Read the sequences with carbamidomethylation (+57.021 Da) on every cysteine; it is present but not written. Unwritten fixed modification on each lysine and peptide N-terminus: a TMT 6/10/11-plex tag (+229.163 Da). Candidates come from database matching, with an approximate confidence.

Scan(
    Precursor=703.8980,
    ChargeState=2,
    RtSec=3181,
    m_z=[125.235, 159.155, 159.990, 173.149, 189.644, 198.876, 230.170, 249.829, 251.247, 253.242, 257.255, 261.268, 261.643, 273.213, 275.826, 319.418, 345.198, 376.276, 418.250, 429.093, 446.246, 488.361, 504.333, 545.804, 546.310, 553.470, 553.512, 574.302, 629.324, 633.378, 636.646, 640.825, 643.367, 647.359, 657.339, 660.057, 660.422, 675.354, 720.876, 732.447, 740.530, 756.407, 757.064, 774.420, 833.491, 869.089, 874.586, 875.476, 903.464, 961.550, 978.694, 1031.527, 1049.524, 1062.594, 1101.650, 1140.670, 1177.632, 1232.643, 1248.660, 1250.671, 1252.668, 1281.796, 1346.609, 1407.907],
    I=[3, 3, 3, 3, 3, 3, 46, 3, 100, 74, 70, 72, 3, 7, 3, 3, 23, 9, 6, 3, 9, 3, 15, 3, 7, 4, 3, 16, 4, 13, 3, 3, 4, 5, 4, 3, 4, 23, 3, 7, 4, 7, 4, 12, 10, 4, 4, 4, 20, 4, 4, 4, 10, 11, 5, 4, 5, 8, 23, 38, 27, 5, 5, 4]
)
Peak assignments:
376.276,y1
504.333,y2
633.378,y3
732.447,y4
833.491,y5
961.550,y6
1062.594,y7
345.198,b1
446.246,b2
574.302,b3
675.354,b4
774.420,b5
903.464,b6
1031.527,b7
657.339,b4-H2O
756.407,b5-H2O
418.250,a2
546.310,a3
647.359,a4
230.170,whole tag
Top hit: DTQTVEQK
Probability: 99%
PTMs: only the fixed ones
Formula: C54[13C]8H105N13[15N]2O21
Theoretical neutral mass: 1405.7819 Da
Precursor error: -0.3 ppm
Matched intensity: 32%
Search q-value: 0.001
Precursor neutral mass: 1405.781 Da

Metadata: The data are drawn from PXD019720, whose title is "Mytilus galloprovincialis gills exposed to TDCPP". Source organism: Mytilus galloprovincialis. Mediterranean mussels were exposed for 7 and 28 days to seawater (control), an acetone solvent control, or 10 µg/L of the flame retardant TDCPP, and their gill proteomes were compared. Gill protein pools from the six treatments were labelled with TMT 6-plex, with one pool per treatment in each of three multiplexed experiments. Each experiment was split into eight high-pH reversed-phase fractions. Experimental condition: run type: fraction series; material: gills; mixed conditions: control, solvent control (acetone) and TDCPP 10 µg/L at 7 and 28 days; extract: high pH reversed-phase peptide fraction; fraction: fraction 2. Digestion: trypsin. Run on LTQ Orbitrap Elite.